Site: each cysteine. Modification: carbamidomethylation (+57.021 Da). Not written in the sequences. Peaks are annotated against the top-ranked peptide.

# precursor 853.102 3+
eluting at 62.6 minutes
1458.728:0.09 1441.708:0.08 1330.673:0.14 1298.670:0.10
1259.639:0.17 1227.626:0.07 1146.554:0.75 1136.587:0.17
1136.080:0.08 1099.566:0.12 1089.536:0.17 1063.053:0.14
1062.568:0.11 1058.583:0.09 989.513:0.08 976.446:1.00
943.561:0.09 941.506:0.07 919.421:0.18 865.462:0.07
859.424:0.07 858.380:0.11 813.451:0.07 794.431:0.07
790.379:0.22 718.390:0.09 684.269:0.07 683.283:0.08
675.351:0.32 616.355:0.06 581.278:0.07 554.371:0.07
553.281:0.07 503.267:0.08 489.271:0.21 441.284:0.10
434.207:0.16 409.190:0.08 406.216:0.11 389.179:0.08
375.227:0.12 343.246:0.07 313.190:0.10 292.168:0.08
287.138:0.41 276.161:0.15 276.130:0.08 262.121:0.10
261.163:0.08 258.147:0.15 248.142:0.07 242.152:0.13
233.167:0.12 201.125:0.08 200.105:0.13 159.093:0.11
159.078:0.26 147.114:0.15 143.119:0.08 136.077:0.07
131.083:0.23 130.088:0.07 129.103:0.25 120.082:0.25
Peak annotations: 147.114: y_1, 375.227: y_3, 489.271: y_4, 675.351: y_5, 790.379: y_6, 919.421: y_7, 976.446: y_8, 1089.536: y_9, 1146.554: y_10, 1259.639: y_11, 1330.673: y_12, 1458.728: y_13, 1136.080: y_19++, 159.078: b_2, 287.138: b_3, 434.207: b_4, 581.278: b_5, 858.380: b_7, 1099.566: b_9, 1227.626: b_10, 1298.670: b_11, 129.103: y_1-H2O, 130.088: y_1-NH3, 258.147: y_2-H2O, 1441.708: y_13-NH3, 131.083: a_2, 553.281: a_5, 200.105: int AQ, 242.152: int IQ, 262.121: int FN, 292.168: int YK, 313.190: int IQA, 409.190: int FFN, 441.284: int KIQA, 120.082: imm(F), 136.077: imm(Y), 159.093: imm(W), 1136.587: y_19++ isotope
Rank 1: SAQFFNYKIQALGLGEDWNVEK
Confidence: 99%
Lower-ranked matches: none found
Mods: none
Monoisotopic mass: 2556.2649 Da
Intensity explained: 76%
Bonds covered: 17 of 21
Protein: Procollagen-lysine,2-oxoglutarate 5-dioxygenase 1 (PLOD1, Q02809)
Protein's organism: Homo sapiens
Precursor neutral mass: 2556.284 Da

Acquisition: This one is from Homo sapiens. Digestion of the proteins employed trypsin. Fragmentation was carried out by HCD.